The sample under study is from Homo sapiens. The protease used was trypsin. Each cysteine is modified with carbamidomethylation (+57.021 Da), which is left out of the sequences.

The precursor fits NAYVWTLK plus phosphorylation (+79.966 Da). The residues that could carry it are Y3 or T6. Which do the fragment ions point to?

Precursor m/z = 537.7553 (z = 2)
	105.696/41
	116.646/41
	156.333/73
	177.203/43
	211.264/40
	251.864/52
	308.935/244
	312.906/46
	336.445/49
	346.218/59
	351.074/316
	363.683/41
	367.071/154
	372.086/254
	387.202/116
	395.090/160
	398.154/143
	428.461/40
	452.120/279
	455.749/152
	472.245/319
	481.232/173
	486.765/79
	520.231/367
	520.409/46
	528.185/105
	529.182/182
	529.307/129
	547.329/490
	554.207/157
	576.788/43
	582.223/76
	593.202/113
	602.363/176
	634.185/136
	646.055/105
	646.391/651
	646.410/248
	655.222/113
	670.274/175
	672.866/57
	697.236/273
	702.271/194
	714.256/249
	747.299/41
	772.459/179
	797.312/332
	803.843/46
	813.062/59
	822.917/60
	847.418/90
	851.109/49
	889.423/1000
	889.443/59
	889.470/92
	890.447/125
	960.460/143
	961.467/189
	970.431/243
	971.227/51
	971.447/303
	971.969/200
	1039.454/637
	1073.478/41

b4+ at 528.185, y4+ at 547.329 and y5+ at 646.391 can be matched with the modification on Y3, but not with it on T6. NAY(ph)VWTLK, modified at Y3.

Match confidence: very strong
Peaks accounted for: 547.329 -> y4+ | 646.391 -> y5+ +V | 889.423 -> y6+ +Y(ph) | 960.460 -> y7+ +A | 528.185 -> b4+ | 697.236 -> b5-NH3+ | 387.202 -> internal VWT | 529.182 -> internal Y(ph)VW